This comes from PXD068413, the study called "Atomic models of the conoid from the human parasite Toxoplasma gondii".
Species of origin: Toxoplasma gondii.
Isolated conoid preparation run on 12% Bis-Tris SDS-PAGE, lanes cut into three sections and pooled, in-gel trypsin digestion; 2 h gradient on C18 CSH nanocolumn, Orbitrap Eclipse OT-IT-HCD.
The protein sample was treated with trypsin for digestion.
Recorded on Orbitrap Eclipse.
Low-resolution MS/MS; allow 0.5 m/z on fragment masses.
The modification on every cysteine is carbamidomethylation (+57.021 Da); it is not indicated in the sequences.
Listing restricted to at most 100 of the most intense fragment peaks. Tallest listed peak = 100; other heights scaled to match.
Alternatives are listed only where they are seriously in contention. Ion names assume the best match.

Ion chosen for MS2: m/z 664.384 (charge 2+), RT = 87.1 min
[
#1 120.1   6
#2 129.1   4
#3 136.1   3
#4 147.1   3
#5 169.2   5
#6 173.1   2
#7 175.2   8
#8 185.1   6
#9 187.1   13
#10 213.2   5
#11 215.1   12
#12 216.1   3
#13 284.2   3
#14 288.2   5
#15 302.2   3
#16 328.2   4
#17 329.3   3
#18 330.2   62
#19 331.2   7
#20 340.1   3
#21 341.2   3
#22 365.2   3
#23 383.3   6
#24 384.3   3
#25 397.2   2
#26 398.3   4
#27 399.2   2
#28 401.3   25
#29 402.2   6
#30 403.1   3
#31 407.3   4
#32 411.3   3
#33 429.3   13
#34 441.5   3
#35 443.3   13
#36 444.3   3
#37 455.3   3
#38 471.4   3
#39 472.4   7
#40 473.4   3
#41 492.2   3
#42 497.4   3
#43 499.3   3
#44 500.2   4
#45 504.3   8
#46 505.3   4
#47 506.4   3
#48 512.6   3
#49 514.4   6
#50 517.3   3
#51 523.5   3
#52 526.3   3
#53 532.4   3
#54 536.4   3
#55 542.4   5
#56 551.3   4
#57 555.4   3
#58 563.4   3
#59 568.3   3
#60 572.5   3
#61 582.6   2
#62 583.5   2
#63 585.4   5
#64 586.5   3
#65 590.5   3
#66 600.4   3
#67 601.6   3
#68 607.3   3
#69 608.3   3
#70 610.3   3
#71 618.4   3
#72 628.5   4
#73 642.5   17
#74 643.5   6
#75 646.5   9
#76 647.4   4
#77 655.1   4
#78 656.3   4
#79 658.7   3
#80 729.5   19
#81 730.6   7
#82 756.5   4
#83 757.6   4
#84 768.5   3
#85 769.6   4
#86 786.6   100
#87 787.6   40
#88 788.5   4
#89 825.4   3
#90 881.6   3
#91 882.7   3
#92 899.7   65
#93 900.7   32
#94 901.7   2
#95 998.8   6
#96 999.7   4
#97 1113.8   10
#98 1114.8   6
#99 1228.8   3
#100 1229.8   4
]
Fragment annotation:
| m/z | ion |
|---|---|
| 175.2 | y1 |
| 187.1 | a2 |
| 215.1 | b2 |
| 288.2 | y2 |
| 302.2 | a3 |
| 330.2 | b3 |
| 401.3 | a4 or y3 |
| 411.3 | b4-H2O |
| 429.3 | b4 |
| 472.4 | y4 |
| 473.4 | y4 isotope |
| 514.4 | a5 |
| 542.4 | b5 |
| 585.4 | y5 |
| 642.5 | y6 |
| 643.5 | y6 isotope |
| 729.5 | y7 |
| 730.6 | y7 isotope |
| 768.5 | y8-H2O |
| 769.6 | y8-NH3 |
| 786.6 | y8 |
| 787.6 | y8 isotope |
| 881.6 | y9-H2O |
| 899.7 | y9 |
| 900.7 | y9 isotope |
| 1113.8 | y11 |
| 1114.8 | y11 isotope |
| 1228.8 | y12 |
Call: VDDVLGSGLALLR 99%
Chemical formula: C58H102N16O19; Matched intensity: 65%; Cleavages seen: 11 of 12; Protein's organism: Toxoplasma gondii; Observed mass: 1326.753 Da; Order taken from the database: A10-L11